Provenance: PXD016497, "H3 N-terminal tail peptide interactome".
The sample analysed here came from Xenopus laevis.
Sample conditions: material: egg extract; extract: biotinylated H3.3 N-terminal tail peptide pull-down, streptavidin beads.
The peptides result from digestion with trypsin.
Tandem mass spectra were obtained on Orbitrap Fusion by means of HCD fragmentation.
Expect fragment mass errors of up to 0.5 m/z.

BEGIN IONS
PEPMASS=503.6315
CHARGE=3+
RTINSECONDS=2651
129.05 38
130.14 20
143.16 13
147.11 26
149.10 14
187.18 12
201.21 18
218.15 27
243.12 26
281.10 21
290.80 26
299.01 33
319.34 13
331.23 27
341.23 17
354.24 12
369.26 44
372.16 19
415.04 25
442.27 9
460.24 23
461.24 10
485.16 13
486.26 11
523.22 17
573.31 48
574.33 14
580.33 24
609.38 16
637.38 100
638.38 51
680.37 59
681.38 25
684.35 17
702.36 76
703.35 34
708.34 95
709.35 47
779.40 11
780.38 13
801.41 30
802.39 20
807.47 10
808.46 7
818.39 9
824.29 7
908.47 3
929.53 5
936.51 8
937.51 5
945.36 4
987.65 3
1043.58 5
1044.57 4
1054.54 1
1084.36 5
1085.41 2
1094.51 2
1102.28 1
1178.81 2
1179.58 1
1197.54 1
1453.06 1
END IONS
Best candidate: RLVPGGGAVEIELAK
Confidence: high
Molecular formula: C67H117N19O20 | Share of listed intensity explained: 68% | Cleavages seen: 12 of 14 | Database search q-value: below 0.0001
Peak annotations: a1 or y1-H2O (129.05), y1 (147.11), y2 (218.15), b6++ (290.80), b7++ (319.34), y3 (331.23), a3 (341.23), b3 (369.26), y4-H2O (442.27), y4 (460.24), y4 iso1 (461.24), b5 (523.22), y5 (573.31), y5 iso1 (574.33), b6 (580.33), b7 (637.38), b7 iso1 (638.38), y6-H2O (684.35), y6 (702.36), y6 iso1 (703.35), b8 (708.34), b8 iso1 (709.35), y7 (801.41), y7 iso1 (802.39), b9 (807.47), a10 (908.47), y9 (929.53), b10 (936.51), b10 iso1 (937.51), y11 (1043.58), y11 iso1 (1044.57), b12 (1178.81)